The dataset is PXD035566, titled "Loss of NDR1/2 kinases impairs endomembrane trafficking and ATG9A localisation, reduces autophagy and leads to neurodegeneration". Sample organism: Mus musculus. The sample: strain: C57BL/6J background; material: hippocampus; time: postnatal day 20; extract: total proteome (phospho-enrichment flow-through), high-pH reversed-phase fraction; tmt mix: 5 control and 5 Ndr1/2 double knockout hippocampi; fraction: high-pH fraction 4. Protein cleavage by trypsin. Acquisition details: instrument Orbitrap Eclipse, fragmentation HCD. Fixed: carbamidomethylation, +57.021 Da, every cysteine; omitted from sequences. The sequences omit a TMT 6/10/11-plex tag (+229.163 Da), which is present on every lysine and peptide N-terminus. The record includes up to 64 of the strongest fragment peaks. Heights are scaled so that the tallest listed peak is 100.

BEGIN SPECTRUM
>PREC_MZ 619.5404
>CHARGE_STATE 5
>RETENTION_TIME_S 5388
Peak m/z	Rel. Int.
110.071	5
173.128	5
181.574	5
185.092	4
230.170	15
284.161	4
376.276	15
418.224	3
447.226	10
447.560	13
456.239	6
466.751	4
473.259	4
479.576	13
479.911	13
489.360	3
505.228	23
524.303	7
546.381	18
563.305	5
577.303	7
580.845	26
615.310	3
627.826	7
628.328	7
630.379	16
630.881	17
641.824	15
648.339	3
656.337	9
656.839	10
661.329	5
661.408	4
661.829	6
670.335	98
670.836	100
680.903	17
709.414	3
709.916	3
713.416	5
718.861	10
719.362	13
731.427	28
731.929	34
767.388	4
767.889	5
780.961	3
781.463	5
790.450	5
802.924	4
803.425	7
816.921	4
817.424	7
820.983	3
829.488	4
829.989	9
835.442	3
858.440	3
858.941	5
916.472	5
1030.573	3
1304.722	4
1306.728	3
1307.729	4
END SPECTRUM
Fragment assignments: y1 376.276 | y2 489.360 | y3 546.381 | y4 661.408 | y5 790.450 | y7^2 524.303 | y8^2 580.845 | y9^2 630.379 | y10^2 680.903 | y11^2 731.427 | y12^2 780.961 | y13^2 829.488 | b2 505.228 | b5^2 456.239 | b7^2 577.303 | b8^2 641.824 | b9^2 670.335 | b9^3 447.226 | b10^2 718.861 | b10^3 479.576 | b11^2 767.388 | b12^2 816.921 | y7-NH3 1030.573 | b9-H2O^2 661.329 | b13-H2O^2 858.440 | Imm-H 110.071 | cleaved tag 230.170 | b9^3 M+1 447.560 | b10^3 M+1 479.911 | y9^2 M+1 630.881 | b9-H2O^2 M+1 661.829 | b9^2 M+1 670.836 | b10^2 M+1 719.362 | y11^2 M+1 731.929 | b11^2 M+1 767.889 | y12^2 M+1 781.463 | b12^2 M+1 817.424 | b13-H2O^2 M+1 858.941
Call: CDLHRLEEGPPVTTVLTREDGLK
Probability correct: 0.99
Monoisotopic mass: 3092.6694 Da
Precursor error: -1.2 ppm
Intensity explained: 82%
Bond coverage: 17 of 22
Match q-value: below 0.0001
Source protein: Pyruvate dehydrogenase E1 component subunit alpha, somatic form, mitochondrial (Pdha1, P35486)
Position in protein: 41-63
Species: Mus musculus